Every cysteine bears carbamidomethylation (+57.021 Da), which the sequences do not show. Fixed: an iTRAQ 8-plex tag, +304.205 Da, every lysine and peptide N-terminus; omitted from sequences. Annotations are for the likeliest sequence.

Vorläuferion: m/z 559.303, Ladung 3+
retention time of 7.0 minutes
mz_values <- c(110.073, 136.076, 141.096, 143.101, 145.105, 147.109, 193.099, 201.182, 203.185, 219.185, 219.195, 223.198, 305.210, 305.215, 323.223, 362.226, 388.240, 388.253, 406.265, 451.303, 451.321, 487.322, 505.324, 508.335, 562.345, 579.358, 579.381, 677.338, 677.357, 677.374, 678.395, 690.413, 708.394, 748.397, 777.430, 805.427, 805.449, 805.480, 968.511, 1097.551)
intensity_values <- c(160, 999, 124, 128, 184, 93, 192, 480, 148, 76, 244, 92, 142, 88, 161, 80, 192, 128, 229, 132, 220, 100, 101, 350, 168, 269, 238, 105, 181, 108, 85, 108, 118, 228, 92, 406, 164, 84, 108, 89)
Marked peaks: y1 +K 451.321, y2 +G 508.335, y3 +A 579.381, b1 +T 406.265, b2 +V 505.324, b3 +G 562.345, b4 +N(deam) 677.374, b6 +AG 805.427, b7 +Y 968.511, b8 +E 1097.551, y4-18 690.413, b2-18 487.322, imm. Y 136.076, whole tag 305.215
What it could be:
  TVGN(deam)AGYEAGK [almost certain]
Theoretical neutral mass: 1674.9038 Da; Bond coverage: 9 of 10; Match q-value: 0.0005; Source protein: Uncharacterized protein (DS421_19g665770, A0A6B9VBK0); Protein positions: 88-98; Observed mass: 1674.887 Da; Residues whose order the peaks leave open: A5-G6

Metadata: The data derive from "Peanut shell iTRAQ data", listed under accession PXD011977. This one is from Arachis hypogaea. Sample details: run type: fraction series; material: shell; extract: high-pH reversed-phase peptide fraction; itraq channels: mixed treatment conditions. The protein sample was treated with trypsin for digestion. The peptides were measured on TripleTOF 5600.